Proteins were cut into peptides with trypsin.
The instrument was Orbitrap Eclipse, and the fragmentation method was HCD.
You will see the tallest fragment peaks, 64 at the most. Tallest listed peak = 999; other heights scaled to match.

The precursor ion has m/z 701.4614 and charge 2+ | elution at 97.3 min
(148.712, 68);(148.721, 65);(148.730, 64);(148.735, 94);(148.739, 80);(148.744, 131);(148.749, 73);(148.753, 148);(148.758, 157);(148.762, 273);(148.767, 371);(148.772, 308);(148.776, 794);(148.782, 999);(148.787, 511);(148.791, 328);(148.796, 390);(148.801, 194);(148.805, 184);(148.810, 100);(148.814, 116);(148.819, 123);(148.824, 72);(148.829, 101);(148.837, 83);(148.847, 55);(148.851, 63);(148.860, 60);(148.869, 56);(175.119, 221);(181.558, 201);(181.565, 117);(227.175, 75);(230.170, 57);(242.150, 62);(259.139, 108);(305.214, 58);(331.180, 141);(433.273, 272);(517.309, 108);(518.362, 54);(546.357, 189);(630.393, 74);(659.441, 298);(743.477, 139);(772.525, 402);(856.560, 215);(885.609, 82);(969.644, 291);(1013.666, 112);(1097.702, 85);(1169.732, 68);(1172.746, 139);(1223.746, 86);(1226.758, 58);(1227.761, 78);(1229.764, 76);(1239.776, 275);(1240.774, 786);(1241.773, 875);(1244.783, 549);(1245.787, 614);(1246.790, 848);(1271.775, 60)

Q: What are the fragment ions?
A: y1 (175.12), y5 (517.31), y6 (630.39), y7 (743.48), y8 (856.56), y9 (969.64), b1 (433.27), b2 (546.36), b3 (659.44), b4 (772.53), b5 (885.61), b7 (1013.67), y2-NH3 (259.14), a2 (518.36), cleaved tag (305.21)

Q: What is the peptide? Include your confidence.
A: [+304.2071]-QLLLIAGLTR, 99%